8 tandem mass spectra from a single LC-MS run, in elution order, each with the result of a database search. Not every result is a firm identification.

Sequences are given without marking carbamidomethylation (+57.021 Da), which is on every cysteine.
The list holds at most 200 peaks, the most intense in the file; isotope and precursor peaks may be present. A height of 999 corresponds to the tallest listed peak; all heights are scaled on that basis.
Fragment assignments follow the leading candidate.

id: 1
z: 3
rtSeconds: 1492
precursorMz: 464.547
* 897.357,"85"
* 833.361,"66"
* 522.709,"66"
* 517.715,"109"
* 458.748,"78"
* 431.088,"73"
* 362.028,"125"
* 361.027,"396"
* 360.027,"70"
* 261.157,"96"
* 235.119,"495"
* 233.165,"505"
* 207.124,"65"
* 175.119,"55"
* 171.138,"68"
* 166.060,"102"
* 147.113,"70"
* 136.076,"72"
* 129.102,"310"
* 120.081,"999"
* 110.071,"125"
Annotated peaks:
immonium H 110.071
immonium F 120.081
y1-H2O 129.102
y1 147.113
int(PH-CO) 207.124
a2 233.165
int(PH) 235.119
b2 261.157
y9++ 517.715
y8-CH4SO 833.361
y8 897.357
Call: FIPHSEGM[+15.9949]SENK [90%]
Elemental formula: C59H90N16O21S; Bonds covered: 4 of 11

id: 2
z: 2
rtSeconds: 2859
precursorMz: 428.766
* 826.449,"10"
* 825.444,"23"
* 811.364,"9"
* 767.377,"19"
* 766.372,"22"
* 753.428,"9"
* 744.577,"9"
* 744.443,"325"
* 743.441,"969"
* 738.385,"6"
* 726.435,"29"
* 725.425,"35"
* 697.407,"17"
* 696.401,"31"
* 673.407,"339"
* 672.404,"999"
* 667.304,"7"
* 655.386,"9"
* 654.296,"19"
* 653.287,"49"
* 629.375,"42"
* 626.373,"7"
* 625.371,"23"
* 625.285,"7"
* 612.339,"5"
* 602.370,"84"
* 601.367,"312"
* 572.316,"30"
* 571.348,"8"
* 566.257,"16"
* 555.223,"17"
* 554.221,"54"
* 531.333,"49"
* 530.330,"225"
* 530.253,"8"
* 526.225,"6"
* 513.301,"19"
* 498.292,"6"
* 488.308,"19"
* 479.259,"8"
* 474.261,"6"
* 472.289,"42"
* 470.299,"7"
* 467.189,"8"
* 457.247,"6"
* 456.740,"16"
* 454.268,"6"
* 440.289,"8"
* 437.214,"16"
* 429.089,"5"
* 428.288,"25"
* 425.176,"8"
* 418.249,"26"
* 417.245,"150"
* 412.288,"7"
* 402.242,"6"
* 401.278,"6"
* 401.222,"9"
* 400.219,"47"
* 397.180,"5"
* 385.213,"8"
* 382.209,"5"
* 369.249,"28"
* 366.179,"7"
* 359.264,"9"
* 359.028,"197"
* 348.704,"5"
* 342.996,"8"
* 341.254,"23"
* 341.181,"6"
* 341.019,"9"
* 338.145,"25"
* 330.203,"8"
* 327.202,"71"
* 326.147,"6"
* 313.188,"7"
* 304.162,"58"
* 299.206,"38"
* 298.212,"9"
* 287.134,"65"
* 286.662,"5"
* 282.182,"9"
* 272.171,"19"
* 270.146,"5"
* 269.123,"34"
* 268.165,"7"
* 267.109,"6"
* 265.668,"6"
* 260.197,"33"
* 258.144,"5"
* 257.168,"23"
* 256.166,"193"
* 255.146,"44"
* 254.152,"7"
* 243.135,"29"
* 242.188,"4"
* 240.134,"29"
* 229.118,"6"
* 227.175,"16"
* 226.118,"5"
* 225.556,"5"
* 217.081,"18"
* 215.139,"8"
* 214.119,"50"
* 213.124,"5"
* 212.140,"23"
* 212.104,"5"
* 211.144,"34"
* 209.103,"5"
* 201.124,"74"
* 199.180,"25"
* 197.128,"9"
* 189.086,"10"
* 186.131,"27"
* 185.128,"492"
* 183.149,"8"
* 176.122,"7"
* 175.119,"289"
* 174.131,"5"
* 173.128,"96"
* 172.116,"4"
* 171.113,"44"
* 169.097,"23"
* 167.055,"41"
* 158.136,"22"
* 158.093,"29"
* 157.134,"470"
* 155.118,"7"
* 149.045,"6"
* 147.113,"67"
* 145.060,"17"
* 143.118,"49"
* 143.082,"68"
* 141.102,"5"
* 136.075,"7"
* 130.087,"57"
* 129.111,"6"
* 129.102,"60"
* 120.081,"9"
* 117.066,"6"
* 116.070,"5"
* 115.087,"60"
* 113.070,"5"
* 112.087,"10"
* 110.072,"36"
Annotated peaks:
immonium R-NH3 112.087
int(AA-CO) 115.087
int(AA) 143.082
a2 157.134
y1-NH3 158.093
a2 M+1 158.136
y1 175.119
y1 M+1 176.122
b2 185.128
b2 M+1 186.131
int(LI-CO) 199.180
int(AAA) 214.119
int(IE-CO) 215.139
int(LI) 227.175
int(IE) 243.135
b3 256.166
b3 M+1 257.168
y4++ 265.668
y2-NH3 287.134
int(ALI) 298.212
a4 299.206
y2 304.162
b4 327.202
int(AALI) 369.249
y3-NH3 400.219
y3-NH3 M+1 401.222
a5 412.288
y3 417.245
y3 M+1 418.249
b5 440.289
y4-NH3 513.301
y4 530.330
y4 M+1 531.333
y5 601.367
y5 M+1 602.370
y6 672.404
y6 M+1 673.407
y7-H2O 725.425
y7-H2O M+1 726.435
y7 743.441
y7 M+1 744.443
Call: IAAALIER [99%]
Elemental formula: C38H69N11O11; Bonds covered: 7 of 7

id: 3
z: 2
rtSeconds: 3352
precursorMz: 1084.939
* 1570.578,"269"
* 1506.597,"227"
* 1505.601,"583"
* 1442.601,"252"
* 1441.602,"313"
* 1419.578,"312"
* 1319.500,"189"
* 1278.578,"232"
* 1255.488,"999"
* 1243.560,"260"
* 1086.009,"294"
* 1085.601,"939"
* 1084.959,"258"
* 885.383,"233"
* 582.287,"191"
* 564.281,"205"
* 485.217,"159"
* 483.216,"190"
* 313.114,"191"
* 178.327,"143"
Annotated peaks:
b6-H2O 483.216
y3 485.217
b7-H2O 582.287
y7 885.383
y11-CH4SO 1255.488
y11 1319.500
Call: GIGDGTVSYGM[+15.9949]DDGDDIYM[+15.9949]R [60%] or another sequence or form [40%]

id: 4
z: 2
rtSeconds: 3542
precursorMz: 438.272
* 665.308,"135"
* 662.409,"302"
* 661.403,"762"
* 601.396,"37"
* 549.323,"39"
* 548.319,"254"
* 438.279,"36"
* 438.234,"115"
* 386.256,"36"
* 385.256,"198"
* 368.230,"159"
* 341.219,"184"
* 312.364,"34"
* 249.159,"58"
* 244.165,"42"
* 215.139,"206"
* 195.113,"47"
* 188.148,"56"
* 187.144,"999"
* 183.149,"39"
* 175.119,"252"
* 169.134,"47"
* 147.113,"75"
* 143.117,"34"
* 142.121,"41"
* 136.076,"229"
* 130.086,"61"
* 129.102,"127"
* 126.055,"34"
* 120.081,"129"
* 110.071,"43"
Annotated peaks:
immonium Y 136.076
y1 175.119
a2 187.144
a2 M+1 188.148
b2 215.139
y3-NH3 368.230
y3 385.256
y3 M+1 386.256
y4 548.319
y4 M+1 549.323
y5 661.403
y5 M+1 662.409
Call: TIIYPLR [95%]
Elemental formula: C42H70N10O10; Bonds covered: 4 of 6

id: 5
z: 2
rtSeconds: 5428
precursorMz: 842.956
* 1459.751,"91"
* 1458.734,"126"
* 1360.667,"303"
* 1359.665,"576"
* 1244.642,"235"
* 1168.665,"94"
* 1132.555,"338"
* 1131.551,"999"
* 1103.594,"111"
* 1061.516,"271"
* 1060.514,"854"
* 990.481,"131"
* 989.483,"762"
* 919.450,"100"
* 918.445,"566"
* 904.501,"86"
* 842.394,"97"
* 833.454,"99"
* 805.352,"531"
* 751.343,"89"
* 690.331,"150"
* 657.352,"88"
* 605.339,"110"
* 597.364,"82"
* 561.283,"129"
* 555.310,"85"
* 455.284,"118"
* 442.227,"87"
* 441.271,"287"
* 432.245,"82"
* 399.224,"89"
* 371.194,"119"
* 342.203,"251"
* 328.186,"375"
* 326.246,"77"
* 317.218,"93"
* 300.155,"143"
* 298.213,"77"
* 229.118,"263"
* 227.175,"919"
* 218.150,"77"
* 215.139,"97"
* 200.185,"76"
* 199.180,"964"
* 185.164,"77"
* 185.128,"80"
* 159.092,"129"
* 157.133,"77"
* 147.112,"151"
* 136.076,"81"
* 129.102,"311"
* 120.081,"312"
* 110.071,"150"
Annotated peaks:
y1-H2O 129.102
y1 147.112
int(LA-CO) 157.133
int(LA) 185.128
a2 199.180
a2 M+1 200.185
y2 218.150
b2 227.175
int(DL) 229.118
int(DLA) 300.155
y3 317.218
b3 326.246
int(LVD) 328.186
int(DLAA) 371.194
int(VDLA) 399.224
y4 432.245
b4 441.271
y5 561.283
y6 690.331
y7 805.352
y8 918.445
y8 M+1 919.450
y9 989.483
y9 M+1 990.481
y10 1060.514
y10 M+1 1061.516
y11 1131.551
y11 M+1 1132.555
y12 1244.642
y13 1359.665
y13 M+1 1360.667
y14 1458.734
Call: LLVDLAAAIDEEDVAK [99%]
Elemental formula: C74H125N17O27; Bonds covered: 14 of 15

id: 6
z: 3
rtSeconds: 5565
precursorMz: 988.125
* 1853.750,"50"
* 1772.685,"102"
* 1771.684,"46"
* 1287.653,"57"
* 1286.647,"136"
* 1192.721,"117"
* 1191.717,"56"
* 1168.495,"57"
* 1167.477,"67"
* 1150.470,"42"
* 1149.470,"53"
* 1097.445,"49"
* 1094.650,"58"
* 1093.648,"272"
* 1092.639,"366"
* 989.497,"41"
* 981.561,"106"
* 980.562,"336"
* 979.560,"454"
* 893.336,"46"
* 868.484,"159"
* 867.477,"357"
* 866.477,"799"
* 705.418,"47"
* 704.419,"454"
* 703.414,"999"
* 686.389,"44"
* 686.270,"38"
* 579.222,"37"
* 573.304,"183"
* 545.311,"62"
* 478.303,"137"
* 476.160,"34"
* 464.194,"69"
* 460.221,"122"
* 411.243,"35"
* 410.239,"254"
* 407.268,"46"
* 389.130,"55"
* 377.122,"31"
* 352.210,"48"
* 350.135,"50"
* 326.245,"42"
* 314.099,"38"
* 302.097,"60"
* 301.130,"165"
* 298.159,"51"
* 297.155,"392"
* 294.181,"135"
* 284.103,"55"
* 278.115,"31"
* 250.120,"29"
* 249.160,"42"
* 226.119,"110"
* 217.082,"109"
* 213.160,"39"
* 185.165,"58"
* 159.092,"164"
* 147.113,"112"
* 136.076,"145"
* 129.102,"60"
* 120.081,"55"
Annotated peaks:
immonium F 120.081
y1-H2O 129.102
immonium Y 136.076
y1 147.113
immonium W 159.092
int(VI-CO) 185.165
int(VI) 213.160
int(SE) 217.082
int(PQ) 226.119
int(NY-CO) 250.120
int(NY) 278.115
b2-NH3 284.103
y2 294.181
int(PQA) 297.155
int(PQA) M+1 298.159
b2 301.130
int(GED) 302.097
int(VIL) 326.245
y6++ 352.210
int(SGED) 389.130
y3 407.268
int(PQAI) 410.239
int(PQAI) M+1 411.243
int(YPQA) 460.221
b3 464.194
y4 478.303
b4 579.222
y6-NH3 686.389
y6 703.414
y6 M+1 704.419
y6 M+2 705.418
y7 866.477
y7 M+1 867.477
y7 M+2 868.484
b8-H2O 893.336
y8 979.560
y8 M+1 980.562
y8 M+2 981.561
y9 1092.639
y9 M+1 1093.648
y9 M+2 1094.650
b11-H2O 1149.470
b11-H2O M+1 1150.470
b11 1167.477
y10 1191.717
b17 1771.684
Call: WNYDGSSTGQASGEDSEVILYPQAIFK [99%]
Elemental formula: C132H192N32O46; Bonds covered: 13 of 26

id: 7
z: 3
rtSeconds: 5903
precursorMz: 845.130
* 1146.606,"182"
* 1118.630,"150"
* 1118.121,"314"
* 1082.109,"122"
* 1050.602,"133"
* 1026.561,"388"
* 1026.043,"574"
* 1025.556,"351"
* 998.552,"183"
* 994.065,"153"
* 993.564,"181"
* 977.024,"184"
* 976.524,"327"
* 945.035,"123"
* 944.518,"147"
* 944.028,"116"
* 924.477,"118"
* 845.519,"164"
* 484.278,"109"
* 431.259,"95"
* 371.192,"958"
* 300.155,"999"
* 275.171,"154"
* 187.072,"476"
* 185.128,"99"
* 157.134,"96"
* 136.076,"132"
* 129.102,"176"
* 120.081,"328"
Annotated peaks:
y1-H2O 129.102
int(AL-CO) 157.134
int(AL) 185.128
b2 187.072
y3 275.171
b3 300.155
b4 371.192
y5 431.259
b5 484.278
y10 998.552
y19++ 1025.556
Call: DALAIVAEVM[+15.9949]HQIKPEEIVGVAGK [90%]
Elemental formula: C112H189N29O35S; Bonds covered: 7 of 23

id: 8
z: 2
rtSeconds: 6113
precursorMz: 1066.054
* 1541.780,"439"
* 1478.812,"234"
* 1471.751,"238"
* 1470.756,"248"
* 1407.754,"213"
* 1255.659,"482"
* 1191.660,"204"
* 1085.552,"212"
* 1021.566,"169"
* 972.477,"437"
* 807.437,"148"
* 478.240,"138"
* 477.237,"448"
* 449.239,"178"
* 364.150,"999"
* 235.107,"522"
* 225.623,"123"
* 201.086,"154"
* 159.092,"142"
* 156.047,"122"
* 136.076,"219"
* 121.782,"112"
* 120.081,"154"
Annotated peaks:
immonium Y 136.076
int(AE) 201.086
b2 235.107
b3 364.150
a4 449.239
b4 477.237
b4 M+1 478.240
y8 972.477
y9 1085.552
y11-CH4SO 1191.660
y11 1255.659
y13 1470.756
y13 M+1 1471.751
y14 1541.780
Call: YAEILASQGLLTTAM[+15.9949]EYLK [90%]
Elemental formula: C96H155N21O31S; Bonds covered: 8 of 18

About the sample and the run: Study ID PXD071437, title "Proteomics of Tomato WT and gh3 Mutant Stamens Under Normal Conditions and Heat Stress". The sample analysed here came from Solanum lycopersicum. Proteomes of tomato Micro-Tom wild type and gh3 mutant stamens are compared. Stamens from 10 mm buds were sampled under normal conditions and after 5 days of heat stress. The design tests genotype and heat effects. Conditions of this sample: strain: Micro-Tom; material: stamens from 10 mm floral buds. The peptides result from digestion with trypsin. Data were collected on Q Exactive.